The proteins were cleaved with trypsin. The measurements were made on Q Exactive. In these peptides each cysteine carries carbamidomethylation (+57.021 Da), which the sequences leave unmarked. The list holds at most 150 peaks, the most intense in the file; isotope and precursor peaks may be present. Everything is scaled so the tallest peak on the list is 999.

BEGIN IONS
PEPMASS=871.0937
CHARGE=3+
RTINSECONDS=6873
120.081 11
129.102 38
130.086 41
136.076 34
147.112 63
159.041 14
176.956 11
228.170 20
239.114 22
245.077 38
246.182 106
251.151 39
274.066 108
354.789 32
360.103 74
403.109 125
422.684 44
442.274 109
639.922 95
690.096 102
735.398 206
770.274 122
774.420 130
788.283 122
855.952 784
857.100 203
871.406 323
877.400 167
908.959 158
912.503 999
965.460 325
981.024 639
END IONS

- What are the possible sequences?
  (carb)-DDEFTHLYTLIVRPDNTYEVK
How sure: 0.90

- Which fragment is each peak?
  147.11 y1; 246.18 y2; 965.46 y8; 774.42 y13++; 855.95 y14++; 912.50 y15++; 981.02 y16++; 159.04 b1; 274.07 b2; 403.11 b3; 788.28 b6; 129.10 y1-H2O; 130.09 y1-NH3; 228.17 y2-H2O; 770.27 b6-H2O; 239.11 internal-TH; 245.08 internal-DE; 251.15 internal-HL; 120.08 imm F; 136.08 imm Y

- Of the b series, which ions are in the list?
  b1, b2, b3 and b6.

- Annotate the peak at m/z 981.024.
  That peak, m/z 981.024, is y16++: the last 16 residues (HLYTLIVRPDNTYEVK), charge 2+.

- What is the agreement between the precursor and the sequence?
  m/z (calc) = 871.0940; error = -0.4 ppm.

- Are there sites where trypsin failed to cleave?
  No missed sites.